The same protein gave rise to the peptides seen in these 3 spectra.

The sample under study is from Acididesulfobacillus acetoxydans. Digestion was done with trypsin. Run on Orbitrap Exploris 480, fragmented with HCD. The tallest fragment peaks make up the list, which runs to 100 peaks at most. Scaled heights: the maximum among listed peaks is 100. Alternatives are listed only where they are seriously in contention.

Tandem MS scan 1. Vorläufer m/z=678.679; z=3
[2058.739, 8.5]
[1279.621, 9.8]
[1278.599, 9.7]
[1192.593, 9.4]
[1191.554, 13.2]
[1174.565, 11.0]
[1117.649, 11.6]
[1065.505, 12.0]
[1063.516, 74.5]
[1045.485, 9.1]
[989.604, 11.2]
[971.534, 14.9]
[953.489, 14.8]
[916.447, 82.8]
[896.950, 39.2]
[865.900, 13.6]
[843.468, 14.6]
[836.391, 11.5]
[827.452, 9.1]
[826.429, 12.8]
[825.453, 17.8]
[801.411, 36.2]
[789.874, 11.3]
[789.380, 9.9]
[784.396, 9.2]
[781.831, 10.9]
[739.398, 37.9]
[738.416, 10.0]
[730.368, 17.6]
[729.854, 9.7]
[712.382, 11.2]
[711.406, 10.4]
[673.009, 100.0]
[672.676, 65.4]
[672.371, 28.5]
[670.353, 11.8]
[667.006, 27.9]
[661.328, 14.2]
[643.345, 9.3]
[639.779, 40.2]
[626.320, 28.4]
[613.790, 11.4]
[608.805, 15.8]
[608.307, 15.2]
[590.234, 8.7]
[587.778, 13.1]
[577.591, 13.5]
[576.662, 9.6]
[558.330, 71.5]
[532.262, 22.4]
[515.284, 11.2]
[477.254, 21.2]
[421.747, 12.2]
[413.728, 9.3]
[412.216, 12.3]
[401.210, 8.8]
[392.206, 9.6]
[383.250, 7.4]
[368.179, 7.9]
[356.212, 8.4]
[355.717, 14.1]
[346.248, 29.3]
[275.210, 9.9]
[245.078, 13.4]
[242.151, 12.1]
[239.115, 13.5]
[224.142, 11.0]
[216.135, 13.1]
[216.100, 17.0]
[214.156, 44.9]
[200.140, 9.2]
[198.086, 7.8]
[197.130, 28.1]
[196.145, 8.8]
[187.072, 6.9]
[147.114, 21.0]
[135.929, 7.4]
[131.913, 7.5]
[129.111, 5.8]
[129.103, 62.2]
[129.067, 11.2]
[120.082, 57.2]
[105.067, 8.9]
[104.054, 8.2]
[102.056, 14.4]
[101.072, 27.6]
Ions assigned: [(147.11, "y1 +K"), (275.21, "y2 +K"), (346.25, "y3 +A"), (558.33, "y5 +PD"), (672.37, "y6 +N"), (801.41, "y7 +E"), (401.21, "y7^2+"), (916.45, "y8 +D"), (1063.52, "y9 +F"), (532.26, "y9^2+"), (1191.55, "y10 +Q"), (1278.60, "y11 +S"), (789.38, "y14^2+ +GEI"), (896.95, "y16^2+ +SK"), (953.49, "y17^2+ +I"), (242.15, "b2 +QI"), (643.35, "b6"), (843.47, "b8 +IS"), (971.53, "b9 +Q"), (129.10, "y1-H2O"), (784.40, "y7-NH3"), (392.21, "y7-H2O^2+"), (1045.49, "y9-H2O"), (1174.57, "y10-NH3"), (587.78, "y10-NH3^2+"), (224.14, "b2-H2O"), (626.32, "b6-NH3"), (738.42, "b7-H2O"), (739.40, "b7-NH3"), (825.45, "b8-H2O"), (826.43, "b8-NH3"), (413.73, "b8-NH3^2+"), (477.25, "b9-H2O^2+"), (608.31, "b11-H2O^2+"), (608.81, "b11-NH3^2+"), (729.85, "b13-H2O^2+"), (836.39, "b15-NH3^2+"), (101.07, "a1"), (214.16, "a2"), (672.68, "parent-H2O^3+"), (673.01, "parent-NH3^3+"), (187.07, "int. GE"), (200.14, "int. AK"), (216.10, "int. SQ"), (216.14, "int. SK"), (245.08, "int. DE"), (102.06, "immonium E"), (120.08, "immonium F")]
Best candidate: QISKGEISQFDENPDAKK - very high

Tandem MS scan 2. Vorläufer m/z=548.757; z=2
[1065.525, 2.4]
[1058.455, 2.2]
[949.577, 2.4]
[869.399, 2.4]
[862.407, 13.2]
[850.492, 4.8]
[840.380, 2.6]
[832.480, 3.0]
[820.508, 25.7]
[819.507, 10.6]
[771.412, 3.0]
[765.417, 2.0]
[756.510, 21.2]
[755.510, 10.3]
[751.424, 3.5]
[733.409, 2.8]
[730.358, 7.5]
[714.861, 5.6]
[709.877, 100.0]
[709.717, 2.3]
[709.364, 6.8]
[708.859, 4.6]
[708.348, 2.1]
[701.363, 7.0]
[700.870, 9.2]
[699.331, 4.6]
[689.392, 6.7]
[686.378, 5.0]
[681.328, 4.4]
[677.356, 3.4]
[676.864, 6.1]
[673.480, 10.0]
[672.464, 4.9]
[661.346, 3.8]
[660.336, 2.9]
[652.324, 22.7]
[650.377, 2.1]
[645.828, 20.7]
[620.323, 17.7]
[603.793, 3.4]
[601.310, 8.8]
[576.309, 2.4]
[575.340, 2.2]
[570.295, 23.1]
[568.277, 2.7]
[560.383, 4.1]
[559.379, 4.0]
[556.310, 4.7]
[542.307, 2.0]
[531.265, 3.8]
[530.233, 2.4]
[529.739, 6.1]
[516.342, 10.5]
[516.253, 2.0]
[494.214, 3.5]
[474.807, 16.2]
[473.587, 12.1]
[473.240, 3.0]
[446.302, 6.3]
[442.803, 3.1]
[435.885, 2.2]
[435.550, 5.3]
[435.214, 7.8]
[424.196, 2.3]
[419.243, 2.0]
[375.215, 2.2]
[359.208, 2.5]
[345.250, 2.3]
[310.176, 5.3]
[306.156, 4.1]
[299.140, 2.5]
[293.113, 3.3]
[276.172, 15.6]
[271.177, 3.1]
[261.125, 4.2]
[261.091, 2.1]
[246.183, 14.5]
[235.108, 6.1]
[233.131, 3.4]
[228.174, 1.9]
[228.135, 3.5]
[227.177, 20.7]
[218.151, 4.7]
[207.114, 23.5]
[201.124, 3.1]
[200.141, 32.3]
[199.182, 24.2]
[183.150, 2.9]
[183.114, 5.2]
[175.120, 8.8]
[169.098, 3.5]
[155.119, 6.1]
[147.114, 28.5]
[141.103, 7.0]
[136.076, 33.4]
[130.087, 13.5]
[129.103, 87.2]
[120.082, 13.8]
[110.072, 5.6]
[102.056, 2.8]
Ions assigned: [(147.11, "y1 +K"), (310.18, "y2 +Y"), (473.24, "y3 +Y"), (570.30, "y4 +P"), (699.33, "y5 +E"), (862.41, "y6 +Y"), (235.11, "b2 +AY"), (129.10, "y1-H2O"), (130.09, "y1-NH3"), (681.33, "y5-H2O"), (207.11, "a2"), (102.06, "immonium E"), (136.08, "immonium Y")]
Best candidate: AYYEPYYK - very high
Probable co-eluting peptide: FKM[Oxidation]LLTVVK, charge 2, m/z 547.84; its peaks: y2 246.18, b2 276.17, y3 345.25, y4 446.30, y5 559.38, y6 672.46, y7 819.51

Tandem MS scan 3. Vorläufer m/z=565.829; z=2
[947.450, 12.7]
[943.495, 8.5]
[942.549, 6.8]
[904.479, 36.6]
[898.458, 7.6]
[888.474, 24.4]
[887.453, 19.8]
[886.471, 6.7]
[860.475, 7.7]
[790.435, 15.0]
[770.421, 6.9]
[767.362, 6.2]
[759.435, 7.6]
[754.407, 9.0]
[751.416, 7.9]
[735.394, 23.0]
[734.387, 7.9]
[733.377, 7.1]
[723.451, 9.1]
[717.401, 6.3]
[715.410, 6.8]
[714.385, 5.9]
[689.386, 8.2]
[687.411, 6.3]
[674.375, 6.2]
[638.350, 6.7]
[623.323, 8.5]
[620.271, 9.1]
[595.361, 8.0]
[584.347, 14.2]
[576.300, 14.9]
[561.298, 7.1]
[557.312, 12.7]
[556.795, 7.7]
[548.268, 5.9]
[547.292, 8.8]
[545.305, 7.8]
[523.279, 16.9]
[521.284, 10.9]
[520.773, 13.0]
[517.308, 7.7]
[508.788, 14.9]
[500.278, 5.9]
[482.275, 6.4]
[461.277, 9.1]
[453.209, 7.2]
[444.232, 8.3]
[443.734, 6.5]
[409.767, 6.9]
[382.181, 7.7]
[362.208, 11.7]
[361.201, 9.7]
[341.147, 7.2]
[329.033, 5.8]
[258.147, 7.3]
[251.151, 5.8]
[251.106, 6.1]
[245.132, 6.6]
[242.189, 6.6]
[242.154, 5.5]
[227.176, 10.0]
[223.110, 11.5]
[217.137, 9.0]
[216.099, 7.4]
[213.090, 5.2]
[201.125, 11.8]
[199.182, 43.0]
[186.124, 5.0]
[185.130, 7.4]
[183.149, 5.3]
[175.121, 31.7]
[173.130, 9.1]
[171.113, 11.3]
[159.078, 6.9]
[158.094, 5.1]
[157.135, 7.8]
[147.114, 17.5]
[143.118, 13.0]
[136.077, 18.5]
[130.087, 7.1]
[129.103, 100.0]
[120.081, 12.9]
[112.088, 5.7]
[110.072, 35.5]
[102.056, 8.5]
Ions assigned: [(147.11, "y1 +K"), (362.21, "y3 +SQ"), (461.28, "y4 +V"), (576.30, "y5 +D"), (689.39, "y6 +L"), (790.44, "y7 +T"), (904.48, "y8 +N"), (227.18, "b2 +LL"), (129.10, "y1-H2O"), (130.09, "y1-NH3"), (258.15, "y2-NH3"), (886.47, "y8-H2O"), (887.45, "y8-NH3"), (443.73, "y8-H2O^2+"), (444.23, "y8-NH3^2+"), (500.28, "y9-H2O^2+"), (199.18, "a2"), (557.31, "parent-NH3^2+")]
Best candidate: LLNTLDVSQK - very high
Probable co-eluting peptide: RPEVLKIDEEKVLK, charge 3, m/z 566.01; its peaks: b4 482.28, b5 595.36, b6 723.45, y7 860.48

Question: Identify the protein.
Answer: Penicillin binding protein transpeptidase domain (DEACI_0057, A0A8S0Y1E3).

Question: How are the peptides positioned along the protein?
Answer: QISKGEISQFDENPDAKK (188-205), AYYEPYYK (465-472), LLNTLDVSQK (587-596).

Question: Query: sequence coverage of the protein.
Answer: covered=36; length=691 residues; coverage=5%